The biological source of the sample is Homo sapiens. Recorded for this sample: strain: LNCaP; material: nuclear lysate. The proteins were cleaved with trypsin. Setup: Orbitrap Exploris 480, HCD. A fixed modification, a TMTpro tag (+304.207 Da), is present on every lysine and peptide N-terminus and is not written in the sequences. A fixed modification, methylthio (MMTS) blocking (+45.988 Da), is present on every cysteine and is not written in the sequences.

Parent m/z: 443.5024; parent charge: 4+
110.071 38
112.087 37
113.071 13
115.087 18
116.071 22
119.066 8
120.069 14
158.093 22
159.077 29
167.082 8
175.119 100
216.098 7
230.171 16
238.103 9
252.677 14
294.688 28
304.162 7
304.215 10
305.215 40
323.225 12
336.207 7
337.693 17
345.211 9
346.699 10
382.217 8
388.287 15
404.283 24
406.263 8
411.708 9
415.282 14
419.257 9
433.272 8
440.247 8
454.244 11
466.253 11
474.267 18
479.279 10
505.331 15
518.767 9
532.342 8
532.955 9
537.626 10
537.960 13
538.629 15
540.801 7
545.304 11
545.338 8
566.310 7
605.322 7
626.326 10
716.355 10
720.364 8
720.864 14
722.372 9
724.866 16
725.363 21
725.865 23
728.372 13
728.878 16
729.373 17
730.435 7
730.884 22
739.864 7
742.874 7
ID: TRESEEQKR
Probability correct: 99%
Modifications: only the fixed ones; Formula: C61[13C]14H129N19[15N]4O25; Backbone bonds with an ion: 7 of 8; Organism: Homo sapiens; Precursor neutral mass: 1769.980 Da
Peak annotations: 112.087 (Imm-R-NH3) | 158.093 (y1-NH3) | 175.119 (y1) | 304.215 (y2²⁺) | 305.215 (tag ion) | 337.693 (b3-NH3²⁺) | 406.263 (b1) | 454.244 (b5²⁺) | 518.767 (b6²⁺) | 540.801 (y6²⁺) | 545.338 (b2-NH3) | 605.322 (y7²⁺)